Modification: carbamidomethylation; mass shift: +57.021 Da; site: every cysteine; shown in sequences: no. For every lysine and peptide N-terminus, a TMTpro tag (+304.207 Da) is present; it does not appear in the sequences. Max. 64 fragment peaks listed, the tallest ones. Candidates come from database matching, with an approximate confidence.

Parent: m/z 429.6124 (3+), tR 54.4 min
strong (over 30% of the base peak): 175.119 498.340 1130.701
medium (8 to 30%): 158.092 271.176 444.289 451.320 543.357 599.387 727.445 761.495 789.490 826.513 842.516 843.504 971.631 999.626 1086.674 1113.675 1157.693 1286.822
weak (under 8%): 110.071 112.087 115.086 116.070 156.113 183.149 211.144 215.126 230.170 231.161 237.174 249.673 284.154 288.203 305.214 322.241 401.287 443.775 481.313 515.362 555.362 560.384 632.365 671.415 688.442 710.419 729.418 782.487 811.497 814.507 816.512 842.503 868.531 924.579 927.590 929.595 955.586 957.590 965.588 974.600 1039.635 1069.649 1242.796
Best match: RVQTPLLR [confident]
Formula: C51[13C]7H104N16[15N]2O14; Calculated monoisotopic mass: 1285.8155 Da; Bonds covered: 7 of 7; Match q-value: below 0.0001; Protein match: Septin-9 (Septin9, Q80UG5); Location: 46-53; Protein's organism: Mus musculus; Stretches of unproven order: none
What each peak is: [(175.12, "y1"), (288.20, "y2"), (401.29, "y3"), (498.34, "y4"), (249.67, "y4²⁺"), (599.39, "y5"), (727.45, "y6"), (826.51, "y7"), (231.16, "b1²⁺"), (560.38, "b2"), (688.44, "b3"), (789.49, "b4"), (443.78, "b5²⁺"), (999.63, "b6"), (158.09, "y1-NH3"), (271.18, "y2-NH3"), (481.31, "y4-NH3"), (710.42, "y6-NH3"), (543.36, "b2-NH3"), (671.42, "b3-NH3"), (868.53, "b5-H2O"), (761.50, "a4"), (971.63, "a6"), (1286.82, "precursor"), (112.09, "Imm-R-NH3"), (305.21, "cleaved tag")]

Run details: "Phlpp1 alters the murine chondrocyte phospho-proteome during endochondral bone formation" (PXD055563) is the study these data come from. Source organism: Mus musculus. Digest: trypsin. Instrument used: Orbitrap Fusion Lumos.